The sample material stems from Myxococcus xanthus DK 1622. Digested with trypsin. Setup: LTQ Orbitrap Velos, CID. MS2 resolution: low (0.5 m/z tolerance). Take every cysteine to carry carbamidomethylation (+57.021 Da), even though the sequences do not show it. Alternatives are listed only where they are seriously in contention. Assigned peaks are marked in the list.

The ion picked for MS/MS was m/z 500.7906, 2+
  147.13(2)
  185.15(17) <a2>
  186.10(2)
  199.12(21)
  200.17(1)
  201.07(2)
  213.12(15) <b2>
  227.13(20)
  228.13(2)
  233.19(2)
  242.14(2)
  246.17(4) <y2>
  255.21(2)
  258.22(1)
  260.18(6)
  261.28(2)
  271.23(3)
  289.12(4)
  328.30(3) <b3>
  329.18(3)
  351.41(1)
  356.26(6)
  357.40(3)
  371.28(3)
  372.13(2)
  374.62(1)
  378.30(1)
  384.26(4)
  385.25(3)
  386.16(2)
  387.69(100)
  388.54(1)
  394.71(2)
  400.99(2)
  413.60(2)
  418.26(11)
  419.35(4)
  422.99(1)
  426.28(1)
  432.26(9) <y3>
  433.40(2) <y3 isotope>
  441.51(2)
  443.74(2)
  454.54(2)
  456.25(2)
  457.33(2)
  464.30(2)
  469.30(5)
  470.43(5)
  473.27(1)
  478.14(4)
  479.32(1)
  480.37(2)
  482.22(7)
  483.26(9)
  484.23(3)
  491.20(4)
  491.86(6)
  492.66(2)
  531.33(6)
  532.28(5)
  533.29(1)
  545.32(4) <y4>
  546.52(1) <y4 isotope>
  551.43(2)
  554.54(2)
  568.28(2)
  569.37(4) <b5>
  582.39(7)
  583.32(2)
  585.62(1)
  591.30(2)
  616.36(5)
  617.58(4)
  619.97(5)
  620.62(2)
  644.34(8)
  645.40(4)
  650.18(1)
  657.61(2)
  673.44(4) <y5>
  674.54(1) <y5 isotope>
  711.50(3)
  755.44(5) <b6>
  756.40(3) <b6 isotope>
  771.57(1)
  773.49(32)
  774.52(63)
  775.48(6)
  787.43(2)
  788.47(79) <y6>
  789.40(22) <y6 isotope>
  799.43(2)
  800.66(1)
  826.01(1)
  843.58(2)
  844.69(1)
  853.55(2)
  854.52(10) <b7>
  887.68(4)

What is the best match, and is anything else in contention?
LVDQLWVK
Reliability: 0.99
Close rivals: none

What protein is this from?
Elongation factor Ts (tsf, Q1D1I0), residues 157 to 164.

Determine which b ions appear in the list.
b2, b3, b5, b6 and b7.

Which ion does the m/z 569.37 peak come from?
m/z 569.37, ion b5, the first 5 residues (LVDQL), charge 1+.

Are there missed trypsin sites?
It has none.